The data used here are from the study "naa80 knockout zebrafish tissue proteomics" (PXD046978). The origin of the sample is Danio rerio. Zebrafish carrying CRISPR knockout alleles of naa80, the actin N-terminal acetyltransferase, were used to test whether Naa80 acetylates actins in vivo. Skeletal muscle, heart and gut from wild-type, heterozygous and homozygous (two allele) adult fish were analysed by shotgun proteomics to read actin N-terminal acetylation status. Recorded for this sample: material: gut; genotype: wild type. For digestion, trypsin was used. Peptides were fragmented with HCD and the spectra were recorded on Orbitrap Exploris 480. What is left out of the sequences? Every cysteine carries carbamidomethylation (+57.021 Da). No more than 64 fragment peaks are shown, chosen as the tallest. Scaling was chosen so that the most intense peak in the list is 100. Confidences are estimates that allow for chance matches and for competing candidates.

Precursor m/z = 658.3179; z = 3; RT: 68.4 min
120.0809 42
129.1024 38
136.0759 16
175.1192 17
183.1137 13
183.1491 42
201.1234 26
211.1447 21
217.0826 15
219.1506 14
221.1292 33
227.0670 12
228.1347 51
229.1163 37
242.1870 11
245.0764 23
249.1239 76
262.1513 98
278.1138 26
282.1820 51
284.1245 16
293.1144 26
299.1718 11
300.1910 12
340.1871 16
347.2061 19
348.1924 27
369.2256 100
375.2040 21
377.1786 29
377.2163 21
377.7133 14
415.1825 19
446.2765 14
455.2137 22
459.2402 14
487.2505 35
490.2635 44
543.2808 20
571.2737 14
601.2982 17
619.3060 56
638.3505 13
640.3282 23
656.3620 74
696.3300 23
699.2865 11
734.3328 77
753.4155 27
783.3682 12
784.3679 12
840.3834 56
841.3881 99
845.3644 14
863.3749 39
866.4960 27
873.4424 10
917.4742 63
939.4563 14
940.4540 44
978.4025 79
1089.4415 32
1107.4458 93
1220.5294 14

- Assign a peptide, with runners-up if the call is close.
  1. LKDLGEPIEDEDELDSR: 99%

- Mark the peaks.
  262.1513 y2, 1107.4458 y9, 978.4025 y8, 734.3328 y6, 656.3620 b6, 619.3060 y5, 490.2635 y4, 863.3749 y7, 1089.4415 y9-H2O, 377.1786 y3, 866.4960 b8, 753.4155 b7, 455.2137 int(PIED), 415.1825 int(DLGE), 601.2982 y5-H2O, 175.1192 y1, 284.1245 int(GEP), 340.1871 b3-NH3, 1220.5294 y10, 845.3644 y7-H2O, 638.3505 b6-H2O, 699.2865 int(PIEDED), 242.1870 b2
Probably mixed in: GGLFVGSPDDPPR (2+, m/z 657.33): 228.1347 b3, 369.2256 y3, 375.2040 b4, 696.3300 y6, 783.3682 y7, 840.3834 y8, 939.4563 y9